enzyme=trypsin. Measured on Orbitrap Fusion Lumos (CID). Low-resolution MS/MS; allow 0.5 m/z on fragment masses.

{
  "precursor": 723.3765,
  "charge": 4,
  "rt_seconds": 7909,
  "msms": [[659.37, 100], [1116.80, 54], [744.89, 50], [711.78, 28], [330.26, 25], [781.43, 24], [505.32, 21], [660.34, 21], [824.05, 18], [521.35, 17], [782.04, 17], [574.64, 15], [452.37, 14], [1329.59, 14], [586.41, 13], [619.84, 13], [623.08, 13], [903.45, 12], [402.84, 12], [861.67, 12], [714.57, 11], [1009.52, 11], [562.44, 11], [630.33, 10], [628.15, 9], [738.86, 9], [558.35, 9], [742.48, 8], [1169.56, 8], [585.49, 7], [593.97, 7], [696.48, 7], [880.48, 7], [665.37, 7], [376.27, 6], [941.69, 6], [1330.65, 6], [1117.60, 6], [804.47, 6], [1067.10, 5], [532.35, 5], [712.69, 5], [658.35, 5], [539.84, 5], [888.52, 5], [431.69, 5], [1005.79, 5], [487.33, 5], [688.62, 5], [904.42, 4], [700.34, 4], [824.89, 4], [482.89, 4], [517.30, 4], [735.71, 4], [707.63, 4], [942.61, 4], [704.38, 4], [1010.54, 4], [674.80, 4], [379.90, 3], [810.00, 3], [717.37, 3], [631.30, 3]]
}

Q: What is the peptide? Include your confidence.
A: [TMT6plex]-STVISYEC[Carbamidomethyl]C[Carbamidomethyl]PGYEK[TMT6plex]VPGEK[TMT6plex]
Chance of being right: 99%

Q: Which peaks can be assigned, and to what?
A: 330.26 y4 2+, 376.27 y1, 379.90 y5 2+, 487.33 y2-H2O, 505.32 y2, 517.30 b3, 521.35 y10 3+, 558.35 y6 2+, 562.44 y3, 574.64 y11 3+, 623.08 y7 2+, 628.15 y12 3+, 630.33 b4, 631.30 b4 13C, 659.37 y4, 660.34 y4 13C, 704.38 y8 2+, 717.37 b5, 742.48 b11 2+, 781.43 y10 2+, 824.05 b12 2+, 861.67 y11 2+, 880.48 b6, 888.52 b13 2+, 941.69 y12 2+, 1009.52 b7, 1010.54 b7 13C, 1067.10 b14 2+, 1116.80 b15 2+, 1169.56 b8, 1329.59 b9, 1330.65 b9 13C

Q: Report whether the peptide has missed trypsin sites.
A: Missed cleavage count: 1; located after K14.

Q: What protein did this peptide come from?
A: Transforming growth factor-beta-induced protein ig-h3 (Tgfbi, D4A8G5), residues 77 to 95.